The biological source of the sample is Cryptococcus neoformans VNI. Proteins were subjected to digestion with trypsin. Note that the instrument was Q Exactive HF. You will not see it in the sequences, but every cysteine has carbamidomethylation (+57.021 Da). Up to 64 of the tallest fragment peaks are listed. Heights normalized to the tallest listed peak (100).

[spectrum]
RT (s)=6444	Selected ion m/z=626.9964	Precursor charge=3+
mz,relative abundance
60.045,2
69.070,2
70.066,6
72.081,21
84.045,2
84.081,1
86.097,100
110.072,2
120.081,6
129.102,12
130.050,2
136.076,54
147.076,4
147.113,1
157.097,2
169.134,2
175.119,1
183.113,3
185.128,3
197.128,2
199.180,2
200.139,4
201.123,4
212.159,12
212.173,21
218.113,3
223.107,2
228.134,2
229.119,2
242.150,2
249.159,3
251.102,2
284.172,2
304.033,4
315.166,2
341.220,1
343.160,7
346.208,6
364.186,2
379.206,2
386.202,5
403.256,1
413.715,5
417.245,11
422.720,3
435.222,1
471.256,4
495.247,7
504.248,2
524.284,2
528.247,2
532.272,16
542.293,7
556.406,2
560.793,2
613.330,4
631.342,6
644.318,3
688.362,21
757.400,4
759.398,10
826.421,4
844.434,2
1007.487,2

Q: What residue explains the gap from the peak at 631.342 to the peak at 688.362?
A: The distance between the peaks is 57.020, which fits the residue mass of glycine (G), 57.021.

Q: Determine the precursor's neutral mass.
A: (m/z − 1.00728) × 3 = 1877.967 Da.

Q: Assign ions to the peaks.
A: y1+ +Q 147.08; y2+ +A 218.11; y3+ +K 346.21; y4+ +A 417.25; y5+ +D 532.27; y6+ +V 631.34; y7+ +G 688.36; y8+ +A 759.40; b5+ 644.32; b6+ +I 757.40; b6++ 379.21; b7+ +S 844.43; b7++ 422.72; b8+ +Y 1007.49; b8++ 504.25; b9++ +I 560.79; y1-NH3+ 130.05; y6-H2O+ 613.33; b7-H2O+ 826.42; b7-H2O++ 413.72; b8-H2O++ 495.25; internal-GV-CO 129.10; internal-GV 157.10; internal-IS-H2O 183.11; internal-IA 185.13; internal-AK 200.14; internal-IS 201.12; internal-SY-CO 223.11; internal-AGV 228.13; internal-DL 229.12; internal-IAG 242.15; internal-SY 251.10; internal-DAK 315.17; internal-IAGV 341.22; internal-AGVD 343.16; internal-ISY 364.19; internal-DAKA 386.20; internal-SYIA 435.22; imm. S 60.05; imm. V 72.08; imm. Q-NH3 84.05; imm. K-NH3 84.08; imm. L/I 86.10; imm. Y 136.08

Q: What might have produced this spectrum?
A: RVCDLISYIAGVDAKAQ (confident)